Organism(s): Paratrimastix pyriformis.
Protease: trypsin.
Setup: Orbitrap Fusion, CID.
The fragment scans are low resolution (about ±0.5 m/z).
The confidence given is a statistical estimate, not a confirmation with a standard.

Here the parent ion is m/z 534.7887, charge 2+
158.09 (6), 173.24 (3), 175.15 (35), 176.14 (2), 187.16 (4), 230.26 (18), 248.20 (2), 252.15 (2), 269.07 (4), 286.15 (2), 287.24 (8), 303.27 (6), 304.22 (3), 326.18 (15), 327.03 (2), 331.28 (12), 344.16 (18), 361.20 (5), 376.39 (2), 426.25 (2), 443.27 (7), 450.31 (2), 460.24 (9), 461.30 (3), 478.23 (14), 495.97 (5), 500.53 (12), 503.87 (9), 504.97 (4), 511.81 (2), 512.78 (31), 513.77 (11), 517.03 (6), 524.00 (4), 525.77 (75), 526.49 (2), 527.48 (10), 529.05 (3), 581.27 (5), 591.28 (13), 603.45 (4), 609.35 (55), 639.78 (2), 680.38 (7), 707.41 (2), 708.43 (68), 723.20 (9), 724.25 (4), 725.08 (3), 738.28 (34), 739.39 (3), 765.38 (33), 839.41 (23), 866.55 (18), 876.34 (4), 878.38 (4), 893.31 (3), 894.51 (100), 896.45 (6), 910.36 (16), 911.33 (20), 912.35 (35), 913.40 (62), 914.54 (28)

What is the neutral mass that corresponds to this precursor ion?
1067.563 Da; that is (m/z − 1.00728) times 2.

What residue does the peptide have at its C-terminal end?
Residue: arginine (R).

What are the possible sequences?
[TMT6plex]-TFMVGER
Assignment confidence: very high
Close rivals: none in contention

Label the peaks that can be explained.
158.09 is y1-NH3, 175.15 is y1, 286.15 is y2-H2O, 287.24 is y2-NH3 or y5-H2O^2, 303.27 is a1, 304.22 is y2, 331.28 is b1, 344.16 is y3-NH3, 361.20 is y3, 443.27 is y4-NH3, 450.31 is a2, 460.24 is y4, 478.23 is b2, 525.77 is parent-H2O^2, 581.27 is a3, 591.28 is y5 or b3-H2O, 609.35 is b3, 680.38 is a4, 708.43 is b4, 738.28 is y6, 739.39 is y6+i, 765.38 is b5, 894.51 is b6

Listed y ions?
y1, y2, y3, y4 and y6.

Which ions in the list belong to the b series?
b1, b2, b3, b4, b5 and b6.